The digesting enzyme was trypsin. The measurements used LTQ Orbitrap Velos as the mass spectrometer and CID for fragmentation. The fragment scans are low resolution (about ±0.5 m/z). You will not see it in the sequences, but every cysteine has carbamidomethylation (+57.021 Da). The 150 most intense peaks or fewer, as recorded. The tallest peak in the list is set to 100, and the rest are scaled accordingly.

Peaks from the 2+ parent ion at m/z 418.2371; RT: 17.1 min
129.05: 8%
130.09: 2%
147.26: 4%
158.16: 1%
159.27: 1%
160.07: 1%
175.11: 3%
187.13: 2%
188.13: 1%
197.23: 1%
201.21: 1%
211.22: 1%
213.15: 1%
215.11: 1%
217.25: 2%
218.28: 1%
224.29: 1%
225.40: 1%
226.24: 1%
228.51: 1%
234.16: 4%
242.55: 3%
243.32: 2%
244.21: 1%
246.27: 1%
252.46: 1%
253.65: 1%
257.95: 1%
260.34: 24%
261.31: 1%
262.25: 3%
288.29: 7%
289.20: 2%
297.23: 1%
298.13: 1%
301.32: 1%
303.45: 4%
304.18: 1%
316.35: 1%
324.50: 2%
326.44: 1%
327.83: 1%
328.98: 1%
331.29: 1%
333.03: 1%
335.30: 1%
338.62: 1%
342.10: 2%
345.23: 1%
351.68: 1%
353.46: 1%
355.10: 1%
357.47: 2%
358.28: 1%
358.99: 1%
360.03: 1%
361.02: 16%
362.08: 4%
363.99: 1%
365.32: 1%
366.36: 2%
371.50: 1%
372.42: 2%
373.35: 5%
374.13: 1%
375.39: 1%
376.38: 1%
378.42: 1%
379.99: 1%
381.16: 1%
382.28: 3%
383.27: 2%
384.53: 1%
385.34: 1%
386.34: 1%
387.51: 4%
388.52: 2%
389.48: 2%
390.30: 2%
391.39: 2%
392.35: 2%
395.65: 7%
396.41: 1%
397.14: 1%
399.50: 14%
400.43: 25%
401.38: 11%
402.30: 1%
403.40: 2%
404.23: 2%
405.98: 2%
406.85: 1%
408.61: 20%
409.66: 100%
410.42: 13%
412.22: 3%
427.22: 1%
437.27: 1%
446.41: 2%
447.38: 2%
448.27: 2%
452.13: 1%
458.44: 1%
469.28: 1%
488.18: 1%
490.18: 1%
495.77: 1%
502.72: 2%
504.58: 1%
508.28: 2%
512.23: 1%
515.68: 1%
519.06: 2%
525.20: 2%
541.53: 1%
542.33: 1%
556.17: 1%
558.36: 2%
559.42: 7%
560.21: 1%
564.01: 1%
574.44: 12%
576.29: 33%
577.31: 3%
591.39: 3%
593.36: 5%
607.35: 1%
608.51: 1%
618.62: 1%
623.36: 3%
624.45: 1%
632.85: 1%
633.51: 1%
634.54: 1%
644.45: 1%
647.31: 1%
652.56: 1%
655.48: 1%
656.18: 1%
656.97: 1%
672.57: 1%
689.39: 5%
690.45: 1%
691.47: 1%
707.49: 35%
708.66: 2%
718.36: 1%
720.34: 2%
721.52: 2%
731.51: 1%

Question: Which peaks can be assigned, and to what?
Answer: p-H2O++ (409.66); y6+ (707.49); b5+ (576.29); y2+ (260.34); y1-H2O+ (129.05); b5-NH3+ (559.42); y5+ (593.36); b3-NH3+ (373.35); y1+ (147.26); b5+ iso1 (577.31); y6+ iso1 (708.66); y4+ (446.41)

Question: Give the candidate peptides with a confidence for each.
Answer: KNFGELK - secure

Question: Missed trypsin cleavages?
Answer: 1 in total, after K1.

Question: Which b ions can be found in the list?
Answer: b5.

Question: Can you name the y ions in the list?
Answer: y1, y2, y4, y5 and y6.